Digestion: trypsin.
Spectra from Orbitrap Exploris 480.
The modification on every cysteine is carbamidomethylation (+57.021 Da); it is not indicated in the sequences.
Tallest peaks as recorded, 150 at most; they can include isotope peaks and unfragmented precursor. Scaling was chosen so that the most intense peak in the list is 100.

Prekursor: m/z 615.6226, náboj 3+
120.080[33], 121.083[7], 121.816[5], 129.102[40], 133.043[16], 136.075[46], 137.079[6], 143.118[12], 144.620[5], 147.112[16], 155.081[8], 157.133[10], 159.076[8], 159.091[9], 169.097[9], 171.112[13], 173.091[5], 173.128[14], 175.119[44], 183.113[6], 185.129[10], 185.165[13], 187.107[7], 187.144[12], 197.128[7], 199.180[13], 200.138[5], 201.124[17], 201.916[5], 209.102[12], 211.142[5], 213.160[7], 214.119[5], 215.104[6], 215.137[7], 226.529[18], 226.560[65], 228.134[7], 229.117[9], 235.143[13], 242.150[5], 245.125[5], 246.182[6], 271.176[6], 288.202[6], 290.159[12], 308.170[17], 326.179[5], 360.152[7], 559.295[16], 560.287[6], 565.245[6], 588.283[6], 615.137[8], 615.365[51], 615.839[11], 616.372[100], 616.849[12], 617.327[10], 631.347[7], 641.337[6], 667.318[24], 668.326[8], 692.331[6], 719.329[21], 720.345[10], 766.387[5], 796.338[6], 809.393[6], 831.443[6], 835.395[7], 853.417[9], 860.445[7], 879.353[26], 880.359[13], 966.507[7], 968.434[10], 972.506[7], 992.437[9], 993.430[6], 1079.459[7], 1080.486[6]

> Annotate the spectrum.
  120.080 imm F
  121.083 imm F isotope
  133.043 imm C(cam)
  175.119 y(1)
  209.102 b(2)
  290.159 b(3)-H2O
  308.170 b(3)
  360.152 internal PFD
  559.295 y(5)
  667.318 b(6)
  668.326 b(6) isotope
  719.329 y(6)
  766.387 b(7)
  853.417 b(8)
  879.353 y(7)
  880.359 y(7) isotope
  966.507 b(9)
  992.437 y(8)
  1079.459 y(9)

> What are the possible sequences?
  HAVPFDVSLCCGNVNR (confidence 99%)

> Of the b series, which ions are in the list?
b2, b3, b6, b7, b8 and b9.

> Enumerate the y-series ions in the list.
y1, y5, y6, y7, y8 and y9.

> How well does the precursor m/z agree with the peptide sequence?
Error +0.1 ppm vs. calculated m/z 615.6225.